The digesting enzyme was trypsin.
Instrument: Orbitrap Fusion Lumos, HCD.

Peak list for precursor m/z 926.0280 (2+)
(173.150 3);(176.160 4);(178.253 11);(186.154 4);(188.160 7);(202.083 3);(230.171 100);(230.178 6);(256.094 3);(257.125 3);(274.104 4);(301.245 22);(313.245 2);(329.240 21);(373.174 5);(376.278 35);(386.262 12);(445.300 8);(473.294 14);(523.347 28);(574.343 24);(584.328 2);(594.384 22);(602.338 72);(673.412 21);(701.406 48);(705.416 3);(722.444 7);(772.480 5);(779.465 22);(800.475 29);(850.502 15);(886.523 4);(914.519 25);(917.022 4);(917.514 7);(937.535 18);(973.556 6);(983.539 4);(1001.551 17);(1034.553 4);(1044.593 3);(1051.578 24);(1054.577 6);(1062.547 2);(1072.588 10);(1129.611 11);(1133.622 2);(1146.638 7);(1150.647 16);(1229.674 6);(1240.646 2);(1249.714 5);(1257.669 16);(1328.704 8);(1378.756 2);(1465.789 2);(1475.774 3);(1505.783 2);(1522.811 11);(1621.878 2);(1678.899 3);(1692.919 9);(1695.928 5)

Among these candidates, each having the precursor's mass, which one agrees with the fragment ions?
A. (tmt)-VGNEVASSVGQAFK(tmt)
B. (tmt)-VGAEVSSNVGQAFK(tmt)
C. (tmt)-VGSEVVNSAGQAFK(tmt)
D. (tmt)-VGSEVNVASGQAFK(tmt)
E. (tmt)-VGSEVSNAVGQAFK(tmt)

The peptide is (tmt)-VGSEVVNSAGQAFK(tmt) (C). A count of matched b and y ions gives 14 for A, 14 for B, 26 for C, 22 for D and 20 for E.

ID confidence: 0.99
Fragment annotation: 230.171 -> intact tag, 602.338 -> b4, 701.406 -> b5, 376.278 -> y1, 800.475 -> b6, 523.347 -> y2, 914.519 -> b7, 574.343 -> a4, 1051.578 -> y8, 779.465 -> y5, 594.384 -> y3, 301.245 -> a1, 329.240 -> b1, 673.412 -> a5, 937.535 -> y7, 1001.551 -> b8, 1257.669 -> b11, 1150.647 -> y9, 850.502 -> y6, 473.294 -> b3, 386.262 -> b2, 1522.811 -> y13, 1129.611 -> b10, 1072.588 -> b9, 445.300 -> a3, 1328.704 -> b12, 917.514 -> parent-NH3 2+, 722.444 -> y4, 1229.674 -> a11, 1054.577 -> b9-H2O, 973.556 -> a8, 772.480 -> a6, 1249.714 -> y10, 373.174 -> int. GSEV, 983.539 -> b8-H2O, 917.022 -> parent-H2O 2+, 1034.553 -> y8-NH3, 886.523 -> a7, 274.104 -> int. GSE, 256.094 -> int. GSE-H2O, 257.125 -> int. AGQ, 1044.593 -> a9, 1475.774 -> b13, 705.416 -> y4-NH3, 202.083 -> int. NS, 584.328 -> b4-H2O, 1133.622 -> y9-NH3, 1505.783 -> y13-NH3, 1240.646 -> b11-NH3, 1378.756 -> y11, 1465.789 -> y12